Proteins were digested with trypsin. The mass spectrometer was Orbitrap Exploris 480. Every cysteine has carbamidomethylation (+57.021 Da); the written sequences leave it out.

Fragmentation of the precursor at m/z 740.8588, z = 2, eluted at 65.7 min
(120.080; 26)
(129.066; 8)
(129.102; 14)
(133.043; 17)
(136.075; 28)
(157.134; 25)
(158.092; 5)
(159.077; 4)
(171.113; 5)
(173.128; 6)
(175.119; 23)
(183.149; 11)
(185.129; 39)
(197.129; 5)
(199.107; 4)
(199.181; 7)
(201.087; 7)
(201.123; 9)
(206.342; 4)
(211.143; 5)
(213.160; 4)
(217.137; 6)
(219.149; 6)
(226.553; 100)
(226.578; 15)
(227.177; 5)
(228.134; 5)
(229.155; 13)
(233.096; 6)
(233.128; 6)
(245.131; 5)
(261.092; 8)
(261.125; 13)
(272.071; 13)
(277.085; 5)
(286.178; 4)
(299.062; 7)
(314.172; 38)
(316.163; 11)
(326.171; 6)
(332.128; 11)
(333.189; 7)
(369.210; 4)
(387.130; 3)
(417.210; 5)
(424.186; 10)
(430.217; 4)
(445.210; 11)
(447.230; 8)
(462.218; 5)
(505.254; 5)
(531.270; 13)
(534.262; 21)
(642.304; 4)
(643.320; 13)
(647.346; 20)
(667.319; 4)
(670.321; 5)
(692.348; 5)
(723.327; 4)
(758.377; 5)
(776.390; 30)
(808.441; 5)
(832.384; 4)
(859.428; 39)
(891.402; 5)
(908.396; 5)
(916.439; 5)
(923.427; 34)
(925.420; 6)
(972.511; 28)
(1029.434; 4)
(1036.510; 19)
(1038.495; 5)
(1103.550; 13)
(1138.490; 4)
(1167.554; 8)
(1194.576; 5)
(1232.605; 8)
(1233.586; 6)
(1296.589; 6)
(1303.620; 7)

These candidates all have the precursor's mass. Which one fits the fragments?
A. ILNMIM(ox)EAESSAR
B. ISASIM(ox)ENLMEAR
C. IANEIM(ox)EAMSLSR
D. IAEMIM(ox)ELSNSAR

D, peptide IAEMIM(ox)ELSNSAR. Matched b and y ion counts: 3 for A, 2 for B, 3 for C and 14 for D.

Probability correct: 0.99
Ions assigned: 157.13 is a2, 158.09 is y1-NH3, 175.12 is y1, 185.13 is b2, 286.18 is a3, 314.17 is b3, 316.16 is y3-NH3, 332.13 is internal AEM, 333.19 is y3, 430.22 is y8-CH4SO++, 445.21 is b4, 447.23 is y4, 462.22 is y8++, 534.26 is y5, 647.35 is y6, 758.38 is y7-H2O, 776.39 is y7, 859.43 is y8-CH4SO, 923.43 is y8, 972.51 is y9-CH4SO, 1036.51 is y9, 1103.55 is y10-CH4SO, 1167.55 is y10, 1296.59 is y11